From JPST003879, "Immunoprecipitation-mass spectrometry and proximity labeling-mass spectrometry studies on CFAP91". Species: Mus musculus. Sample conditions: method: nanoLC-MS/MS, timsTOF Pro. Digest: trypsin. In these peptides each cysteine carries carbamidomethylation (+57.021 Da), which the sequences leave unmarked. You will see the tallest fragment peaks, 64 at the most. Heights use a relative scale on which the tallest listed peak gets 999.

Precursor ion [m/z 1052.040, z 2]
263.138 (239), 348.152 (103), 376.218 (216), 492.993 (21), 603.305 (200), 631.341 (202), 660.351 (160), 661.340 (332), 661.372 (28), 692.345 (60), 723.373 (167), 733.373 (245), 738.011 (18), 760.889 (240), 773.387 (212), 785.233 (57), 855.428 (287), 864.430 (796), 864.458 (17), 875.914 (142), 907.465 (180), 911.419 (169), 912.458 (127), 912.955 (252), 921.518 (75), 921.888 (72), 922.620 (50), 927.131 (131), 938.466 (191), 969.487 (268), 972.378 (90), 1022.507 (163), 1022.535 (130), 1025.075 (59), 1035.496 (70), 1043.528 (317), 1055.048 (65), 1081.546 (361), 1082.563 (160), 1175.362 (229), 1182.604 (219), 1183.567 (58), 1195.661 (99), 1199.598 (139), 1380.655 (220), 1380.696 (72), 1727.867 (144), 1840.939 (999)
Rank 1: FLDPTGSHLITPTPSYLPF (confidence 85%)
PTMs: none; Chemical formula: C101H147N21O28; Bond coverage: 7 of 18; Protein match: Steroid 17-alpha-hydroxylase/17,20 lyase (Cyp17a1, P27786); Precursor neutral mass: 2102.065 Da
Peak assignments: 263.138 -> y(2)+; 376.218 -> y(3)+; 723.373 -> y(6)+; 1022.507 -> y(9)+; 864.458 -> y(16)++; 1081.546 -> b(10)+; 1182.604 -> b(11)+; 1380.696 -> b(13)+; 1727.867 -> b(16)+; 864.430 -> b(16)++; 1840.939 -> b(17)+; 969.487 -> b(18)++; 912.955 -> y(17)-H2O++; 631.341 -> b(12)-H2O++; 855.428 -> b(16)-H2O++; 1043.528 -> prec-NH3++; 348.152 -> int PSY